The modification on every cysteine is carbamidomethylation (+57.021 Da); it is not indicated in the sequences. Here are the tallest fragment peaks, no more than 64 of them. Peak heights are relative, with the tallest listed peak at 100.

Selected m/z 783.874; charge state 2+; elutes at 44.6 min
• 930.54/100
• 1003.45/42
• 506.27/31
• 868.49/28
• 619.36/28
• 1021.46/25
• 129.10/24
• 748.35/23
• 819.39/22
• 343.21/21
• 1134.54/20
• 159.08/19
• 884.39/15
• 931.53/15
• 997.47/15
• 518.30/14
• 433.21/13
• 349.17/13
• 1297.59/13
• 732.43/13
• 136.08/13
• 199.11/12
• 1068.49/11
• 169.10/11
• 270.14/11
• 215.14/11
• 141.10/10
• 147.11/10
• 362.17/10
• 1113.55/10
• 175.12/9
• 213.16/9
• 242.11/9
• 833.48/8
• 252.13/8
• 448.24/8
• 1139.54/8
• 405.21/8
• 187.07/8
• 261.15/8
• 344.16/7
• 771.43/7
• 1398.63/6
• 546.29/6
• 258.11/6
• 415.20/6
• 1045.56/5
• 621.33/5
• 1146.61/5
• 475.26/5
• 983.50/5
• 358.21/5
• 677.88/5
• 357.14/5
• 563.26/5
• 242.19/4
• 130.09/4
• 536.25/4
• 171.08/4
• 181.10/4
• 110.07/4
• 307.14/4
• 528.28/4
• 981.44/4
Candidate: APTYIW(ox)AGQDVSDK
How sure: 90%
Modifications: oxidation on W6; Explained intensity: 41%; Bond coverage: 10 of 13; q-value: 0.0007; From protein: Uncharacterized protein (SMACR_06294, A0A8S9A3K9); Residues: 81-94; Organism: Sordaria macrospora; Neutral mass: 1565.733 Da; Order not fixed by the main ion series: A1-P2, G8-Q9, S12-D13
Peaks accounted for: y1-H2O (129.10), y1-NH3 (130.09), imm. Y (136.08), a2 (141.10), y1 (147.11), b2 (169.10), b3-H2O (252.13), b3 (270.14), int(PTY-H2O) (344.16), y3 (349.17), int(PTY) (362.17), a4 (405.21), b4-H2O (415.20), b4 (433.21), y4 (448.24), int(PTYI) (475.26), b5-H2O (528.28), b5 (546.29), y5 (563.26), y7 (748.35), y8 (819.39), y9-H2O (1003.45), y9 (1021.46), y10 (1134.54), y11 (1297.59), y12 (1398.63)

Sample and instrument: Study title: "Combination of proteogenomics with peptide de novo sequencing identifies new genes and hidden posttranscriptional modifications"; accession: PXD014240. Species of origin: Sordaria macrospora. Sample details: strain: R19027 (wild type); genotype: wild type; genome: PRJNA391581; material: mycelium; time: 7 days; medium: BMM liquid medium; method: trypsin digestion, pH 8. Proteins were proteolysed with trypsin.